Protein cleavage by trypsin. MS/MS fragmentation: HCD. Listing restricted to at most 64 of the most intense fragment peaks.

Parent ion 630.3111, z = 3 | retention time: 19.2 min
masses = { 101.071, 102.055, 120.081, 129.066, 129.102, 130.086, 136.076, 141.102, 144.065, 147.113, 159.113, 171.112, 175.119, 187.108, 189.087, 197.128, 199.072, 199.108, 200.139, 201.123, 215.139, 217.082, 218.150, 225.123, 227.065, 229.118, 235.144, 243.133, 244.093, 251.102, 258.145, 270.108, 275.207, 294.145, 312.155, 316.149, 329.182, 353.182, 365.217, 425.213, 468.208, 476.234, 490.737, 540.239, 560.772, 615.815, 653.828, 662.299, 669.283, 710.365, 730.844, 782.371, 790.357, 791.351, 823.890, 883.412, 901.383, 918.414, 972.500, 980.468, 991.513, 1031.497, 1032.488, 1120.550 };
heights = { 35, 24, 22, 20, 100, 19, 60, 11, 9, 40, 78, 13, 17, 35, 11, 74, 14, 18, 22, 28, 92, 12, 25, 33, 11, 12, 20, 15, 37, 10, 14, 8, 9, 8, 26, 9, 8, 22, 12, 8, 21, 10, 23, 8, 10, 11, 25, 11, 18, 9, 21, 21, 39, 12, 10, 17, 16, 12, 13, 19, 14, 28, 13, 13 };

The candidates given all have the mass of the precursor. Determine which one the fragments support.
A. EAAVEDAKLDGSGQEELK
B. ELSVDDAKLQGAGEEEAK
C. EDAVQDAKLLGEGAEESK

B, peptide ELSVDDAKLQGAGEEEAK. Compare the matched b and y ions: 1 for A, 11 for B and 1 for C.

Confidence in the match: very strong, 99%
Interpreted peaks: immonium Q at 101.071, a1 at 102.055, y1-H2O at 129.102, y1-NH3 at 130.086, y1 at 147.113, y2-H2O at 200.139, y2-NH3 at 201.123, a2 at 215.139, y2 at 218.150, b2-H2O at 225.123, b2 at 243.133, b3-H2O at 312.155, y3-H2O at 329.182, y4 at 476.234, y12^2+ at 615.815, y6 at 662.299, y14^2+ at 730.844, y8 at 790.357, y16^2+ at 823.890, y9-NH3 at 901.383, y9 at 918.414, y10 at 1031.497